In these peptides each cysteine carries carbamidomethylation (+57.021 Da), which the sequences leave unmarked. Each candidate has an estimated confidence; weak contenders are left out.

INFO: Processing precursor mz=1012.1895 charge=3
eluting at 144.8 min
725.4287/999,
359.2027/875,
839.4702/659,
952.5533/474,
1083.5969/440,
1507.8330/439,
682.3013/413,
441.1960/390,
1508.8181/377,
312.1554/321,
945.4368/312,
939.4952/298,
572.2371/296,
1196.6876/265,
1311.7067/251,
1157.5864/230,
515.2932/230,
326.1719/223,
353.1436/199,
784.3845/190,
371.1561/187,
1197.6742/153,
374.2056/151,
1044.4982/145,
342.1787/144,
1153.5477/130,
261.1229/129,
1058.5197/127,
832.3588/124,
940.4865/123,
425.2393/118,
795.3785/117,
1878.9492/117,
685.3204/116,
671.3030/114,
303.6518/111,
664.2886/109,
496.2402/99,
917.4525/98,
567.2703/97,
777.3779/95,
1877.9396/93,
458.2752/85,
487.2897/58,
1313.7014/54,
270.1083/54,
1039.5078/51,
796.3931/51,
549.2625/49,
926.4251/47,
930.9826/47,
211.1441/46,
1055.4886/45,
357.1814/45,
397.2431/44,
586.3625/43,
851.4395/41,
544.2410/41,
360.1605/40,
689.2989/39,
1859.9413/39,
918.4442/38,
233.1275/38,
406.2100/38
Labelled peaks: y7+ at 725.4287; y3+ at 359.2027; y8+ at 839.4702; y9+ at 952.5533; y10+ at 1083.5969; y14+ at 1507.8330; PVED internal at 441.1960; PVD internal at 312.1554; y18++ at 939.4952; PVEDM internal at 572.2371; y11+ at 1196.6876; y12+ at 1311.7067; b10+ at 1157.5864; y5+ at 515.2932; PVE internal at 326.1719; b7+ at 784.3845; PDGT internal at 371.1561; PYL internal at 374.2056; b9+ at 1044.4982; y3-NH3+ at 342.1787; PY internal at 261.1229; VPVE internal at 425.2393; y4+ at 458.2752; PDG internal at 270.1083; y18-NH3++ at 930.9826; LP internal at 211.1441; DIM internal at 360.1605; y18-H2O+ at 1859.9413; PY-CO internal at 233.1275
Match: IVPVEDMPYLPDGTPVDIMLNPLGVPSR
Confidence: high
Modified residues: none | Formula: C137H220N32O41S2 | Calculated monoisotopic mass: 3033.5555 Da | Matched intensity: 67% | Cleavages seen: 13 of 27 | Source protein: DNA-directed RNA polymerase subunit beta (rpoB, Q8DS46) | Residues: 934-961 | Protein's organism: Streptococcus mutans | Residues whose order the peaks leave open: I1-M7, P8-Y9, P11-T14, P15-V16, P22-L23, P26-R28

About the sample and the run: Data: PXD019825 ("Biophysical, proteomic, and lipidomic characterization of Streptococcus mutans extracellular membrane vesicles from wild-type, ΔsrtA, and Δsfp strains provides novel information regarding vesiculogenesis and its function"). Taxonomy: Streptococcus mutans serotype C. Experimental condition: material: cytoplasmic membrane; medium: Terleckyj defined medium; genotype: srtA deletion. Proteolytic enzyme: trypsin. The instrument in this experiment was Q Exactive HF.